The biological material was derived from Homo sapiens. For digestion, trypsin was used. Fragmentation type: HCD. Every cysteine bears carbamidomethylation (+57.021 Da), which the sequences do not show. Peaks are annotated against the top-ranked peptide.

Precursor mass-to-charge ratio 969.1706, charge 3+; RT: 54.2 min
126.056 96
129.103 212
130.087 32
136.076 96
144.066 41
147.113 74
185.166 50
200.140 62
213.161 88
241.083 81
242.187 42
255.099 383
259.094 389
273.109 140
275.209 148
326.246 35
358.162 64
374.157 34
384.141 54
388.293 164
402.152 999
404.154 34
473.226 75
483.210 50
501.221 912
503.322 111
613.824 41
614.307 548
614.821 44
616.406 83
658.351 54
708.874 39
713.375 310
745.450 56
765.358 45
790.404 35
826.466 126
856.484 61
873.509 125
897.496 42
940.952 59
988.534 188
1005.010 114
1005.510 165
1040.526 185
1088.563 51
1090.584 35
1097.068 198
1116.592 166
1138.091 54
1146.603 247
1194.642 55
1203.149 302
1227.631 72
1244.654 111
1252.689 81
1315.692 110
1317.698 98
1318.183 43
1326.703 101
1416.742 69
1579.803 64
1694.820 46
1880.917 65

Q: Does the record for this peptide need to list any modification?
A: Yes, namely acetylation on the N-terminus.

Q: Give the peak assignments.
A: 147.113 = y1; 275.209 = y2; 388.293 = y3; 503.322 = y4; 616.406 = y5; 745.450 = y6; 873.509 = y7; 988.534 = y8; 1116.592 = y9; 1244.654 = y10; 1315.692 = y11; 658.351 = y11^2; 1416.742 = y12; 708.874 = y12^2; 1579.803 = y13; 790.404 = y13^2; 1694.820 = y14; 1880.917 = y15; 940.952 = y15^2; 1005.010 = y16^2; 1040.526 = y17^2; 1097.068 = y18^2; 1146.603 = y19^2; 1203.149 = y20^2; 1252.689 = y21^2; 144.066 = b1; 273.109 = b2; 402.152 = b3; 501.221 = b4; 614.307 = b5; 713.375 = b6; 826.466 = b7; 897.496 = b8; 1326.703 = b11; 129.103 = y1-H2O; 130.087 = y1-NH3; 856.484 = y7-NH3; 1227.631 = y10-NH3; 613.824 = y10-H2O^2; 1088.563 = y18-NH3^2; 1138.091 = y19-NH3^2; 255.099 = b2-H2O; 384.141 = b3-H2O; 483.210 = b4-H2O; 1194.642 = b10-NH3; 374.157 = a3; 473.226 = a4; 185.166 = internal VI-CO; 200.140 = internal AK; 213.161 = internal VI; 241.083 = internal EE-H2O; 242.187 = internal IK; 259.094 = internal EE; 326.246 = internal IVI; 358.162 = internal EEV; 136.076 = immonium Y; 1005.510 = y16^2+i

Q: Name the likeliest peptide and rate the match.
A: [Acetyl]-TEEVIVIAKWDYTAQQDQELDIKK
Match confidence: confident
Alternatives: none

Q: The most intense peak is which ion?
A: m/z: 402.152 | Ion: b3 | Description: the first 3 residues (TEE), charge 1+

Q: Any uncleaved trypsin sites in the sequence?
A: n = 2; after K9 and K23.